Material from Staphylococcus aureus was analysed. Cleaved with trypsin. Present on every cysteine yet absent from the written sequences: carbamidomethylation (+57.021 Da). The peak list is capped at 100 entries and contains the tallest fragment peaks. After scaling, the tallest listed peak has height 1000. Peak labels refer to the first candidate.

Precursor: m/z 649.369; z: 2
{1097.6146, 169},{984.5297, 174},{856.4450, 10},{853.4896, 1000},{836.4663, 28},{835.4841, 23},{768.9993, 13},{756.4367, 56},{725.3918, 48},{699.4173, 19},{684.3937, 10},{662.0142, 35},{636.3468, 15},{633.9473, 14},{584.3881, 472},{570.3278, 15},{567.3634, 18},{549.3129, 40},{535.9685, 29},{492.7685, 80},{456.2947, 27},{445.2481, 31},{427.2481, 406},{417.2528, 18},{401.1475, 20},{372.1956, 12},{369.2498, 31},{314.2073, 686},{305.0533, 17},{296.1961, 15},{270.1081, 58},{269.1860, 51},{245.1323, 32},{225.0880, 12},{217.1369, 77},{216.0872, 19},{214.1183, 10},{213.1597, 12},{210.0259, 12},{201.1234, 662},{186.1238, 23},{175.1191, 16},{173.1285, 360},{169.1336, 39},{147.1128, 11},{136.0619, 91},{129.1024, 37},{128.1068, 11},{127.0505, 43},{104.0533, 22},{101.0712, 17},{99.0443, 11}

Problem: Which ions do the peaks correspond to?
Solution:
* 104.0533 = imm M
* 129.1024 = y1-H2O
* 147.1128 = y1
* 173.1285 = a2
* 201.1234 = b2
* 213.1597 = int. VL
* 217.1369 = int. LM-CO
* 245.1323 = int. LM
* 270.1081 = int. PGD
* 296.1961 = b3-H2O
* 314.2073 = b3
* 401.1475 = int. MPGD
* 417.2528 = a4
* 427.2481 = y8(2+)
* 445.2481 = b4
* 492.7685 = y9(2+)
* 549.3129 = y10(2+)
* 567.3634 = y5-NH3
* 584.3881 = y5
* 636.3468 = int. PGDPLR
* 699.4173 = y6
* 756.4367 = y7
* 835.4841 = y8-H2O
* 836.4663 = y8-NH3
* 853.4896 = y8
* 984.5297 = y9
* 1097.6146 = y10

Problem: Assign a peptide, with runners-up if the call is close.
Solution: TVLMPGDPLRAK, probability 0.99

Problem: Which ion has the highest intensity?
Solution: The annotation at m/z 853.4896 is y8, which stands for the last 8 residues (PGDPLRAK), charge 1+.

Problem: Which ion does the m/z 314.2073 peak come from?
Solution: Identity of m/z 314.2073: b3 - the first 3 residues (TVL), charge 1+.

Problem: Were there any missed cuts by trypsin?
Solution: 1 skipped, after R10.